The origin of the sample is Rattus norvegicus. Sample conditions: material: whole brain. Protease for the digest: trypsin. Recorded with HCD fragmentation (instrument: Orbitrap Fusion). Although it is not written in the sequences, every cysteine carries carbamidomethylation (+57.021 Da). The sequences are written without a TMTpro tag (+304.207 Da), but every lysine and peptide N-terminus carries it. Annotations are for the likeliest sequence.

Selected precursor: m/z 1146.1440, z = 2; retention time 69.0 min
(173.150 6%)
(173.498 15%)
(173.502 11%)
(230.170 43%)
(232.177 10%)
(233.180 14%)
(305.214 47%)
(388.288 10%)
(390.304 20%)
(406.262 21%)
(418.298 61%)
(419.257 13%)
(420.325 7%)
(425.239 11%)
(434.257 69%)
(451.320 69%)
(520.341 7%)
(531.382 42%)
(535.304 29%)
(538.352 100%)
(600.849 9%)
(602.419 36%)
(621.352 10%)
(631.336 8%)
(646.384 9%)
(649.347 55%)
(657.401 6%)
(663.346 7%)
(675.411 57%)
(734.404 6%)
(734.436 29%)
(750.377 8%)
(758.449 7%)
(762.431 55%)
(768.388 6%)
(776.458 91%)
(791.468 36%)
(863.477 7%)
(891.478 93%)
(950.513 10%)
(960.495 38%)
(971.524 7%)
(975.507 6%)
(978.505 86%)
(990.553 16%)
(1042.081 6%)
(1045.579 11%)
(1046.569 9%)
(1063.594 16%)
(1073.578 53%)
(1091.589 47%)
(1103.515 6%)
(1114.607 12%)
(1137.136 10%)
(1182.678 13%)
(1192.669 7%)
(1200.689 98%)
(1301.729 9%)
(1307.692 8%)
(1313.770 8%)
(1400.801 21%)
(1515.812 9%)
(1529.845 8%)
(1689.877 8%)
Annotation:
305.21 whole tag
406.26 a1
425.24 int PLVD
434.26 b1
451.32 y1
520.34 y2-H2O
535.30 b2
538.35 y2
600.85 y8²⁺
621.35 a3
631.34 b3-H2O
649.35 b3
657.40 y3-H2O
663.35 int PLVDTH
675.41 y3
734.44 a4
758.45 y4-H2O
762.43 b4
776.46 y4
863.48 a5
891.48 b5
950.51 a6
960.50 b6-H2O
978.51 b6
990.55 y6
1063.59 a7
1073.58 b7-H2O
1091.59 b7
1137.14 p-H2O²⁺
1182.68 y8-H2O
1200.69 y8
1301.73 b9
1313.77 y9
1400.80 b10
1515.81 b11
1529.85 y11
First choice: ETNLESLPLVDTHSK
Confidence: 0.99
Mods: only the fixed ones | Error: +3.0 ppm | Share of listed intensity explained: 74% | Bonds covered: 13 of 14 | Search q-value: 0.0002 | Precursor neutral mass: 2290.273 Da